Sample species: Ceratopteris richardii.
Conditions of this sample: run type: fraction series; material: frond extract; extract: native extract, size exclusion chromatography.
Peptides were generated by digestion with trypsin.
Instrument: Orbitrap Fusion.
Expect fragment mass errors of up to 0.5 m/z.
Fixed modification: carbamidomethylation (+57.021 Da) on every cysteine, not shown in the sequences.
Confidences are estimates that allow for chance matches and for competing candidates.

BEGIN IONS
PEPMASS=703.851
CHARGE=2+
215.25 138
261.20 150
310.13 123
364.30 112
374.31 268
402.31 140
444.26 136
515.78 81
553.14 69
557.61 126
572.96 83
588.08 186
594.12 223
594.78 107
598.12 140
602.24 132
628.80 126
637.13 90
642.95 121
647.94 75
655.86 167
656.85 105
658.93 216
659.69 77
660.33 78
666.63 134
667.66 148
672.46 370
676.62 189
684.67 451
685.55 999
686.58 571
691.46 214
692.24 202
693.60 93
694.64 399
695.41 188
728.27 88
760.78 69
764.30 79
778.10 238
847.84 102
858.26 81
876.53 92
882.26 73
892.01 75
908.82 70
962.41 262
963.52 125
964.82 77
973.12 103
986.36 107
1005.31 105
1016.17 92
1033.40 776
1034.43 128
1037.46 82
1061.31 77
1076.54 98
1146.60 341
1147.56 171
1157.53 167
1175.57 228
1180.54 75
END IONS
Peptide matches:
- M(+15.99)LIASDTEQAVGR: 99%
Mods: oxidation on M1
Formula: C57H99N17O22S
Calculated monoisotopic mass: 1405.6871 Da
Share of listed intensity explained: 30%
Neutral mass: 1405.687 Da
Explained peaks: 1033.40 y10, 694.64 prec-H2O(2+), 1146.60 y11, 374.31 b3, 962.41 y9, 1175.57 b11, 1147.56 y11 isotope, 1157.53 b11-H2O, 261.20 b2, 402.31 y4, 1034.43 y10 isotope, 963.52 y9 isotope, 1005.31 b9, 1076.54 b10